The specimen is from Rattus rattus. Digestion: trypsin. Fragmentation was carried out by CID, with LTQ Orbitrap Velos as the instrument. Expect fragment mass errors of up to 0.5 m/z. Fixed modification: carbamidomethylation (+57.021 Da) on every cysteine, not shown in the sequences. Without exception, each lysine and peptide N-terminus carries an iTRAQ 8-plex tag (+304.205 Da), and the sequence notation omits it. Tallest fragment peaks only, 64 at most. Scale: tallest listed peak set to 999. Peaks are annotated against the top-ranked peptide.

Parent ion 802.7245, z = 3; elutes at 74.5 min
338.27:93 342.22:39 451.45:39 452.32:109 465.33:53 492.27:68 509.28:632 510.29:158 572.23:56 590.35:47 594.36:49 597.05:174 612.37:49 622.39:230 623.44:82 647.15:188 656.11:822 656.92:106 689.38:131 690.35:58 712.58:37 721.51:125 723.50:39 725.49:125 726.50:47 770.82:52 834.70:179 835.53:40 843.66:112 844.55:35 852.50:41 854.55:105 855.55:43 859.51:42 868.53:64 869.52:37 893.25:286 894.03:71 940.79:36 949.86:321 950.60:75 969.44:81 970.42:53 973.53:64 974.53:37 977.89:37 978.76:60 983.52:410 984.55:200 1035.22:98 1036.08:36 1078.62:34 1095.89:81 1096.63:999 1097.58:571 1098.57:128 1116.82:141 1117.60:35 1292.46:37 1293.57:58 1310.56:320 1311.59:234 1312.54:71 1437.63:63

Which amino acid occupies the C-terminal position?
Arginine, i.e. R.

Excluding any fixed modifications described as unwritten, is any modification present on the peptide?
Yes. On the peptide: oxidation on M11.

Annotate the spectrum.
338.27 y2, 452.32 y3, 509.28 y4, 622.39 y5, 721.51 y6, 868.53 y7, 969.44 y8, 1310.56 y11, 656.11 y11^2, 712.58 y12^2, 465.33 b1, 612.37 b2, 725.49 b3, 854.55 b4, 983.52 b5, 1096.63 b6, 1437.63 b9, 843.66 b11^2, 893.25 b12^2, 949.86 b13^2, 1035.22 b15^2, 1116.82 b16^2, 594.36 b2-H2O, 1078.62 b6-H2O, 834.70 b11-H2O^2, 510.29 y4 13C, 623.44 y5 13C, 726.50 b3 13C, 855.55 b4 13C, 869.52 y7 13C, 970.42 y8 13C, 984.55 b5 13C, 1097.58 b6 13C, 1311.59 y11 13C

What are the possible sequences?
CFIEEIPDETM[Oxidation]VIGNYR
Confidence: almost certain

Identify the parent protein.
Transmembrane emp24 domain-containing protein 9 (Tmed9, Q5I0E7, Rattus norvegicus), residues 49 to 65 (shared; other genes: 1).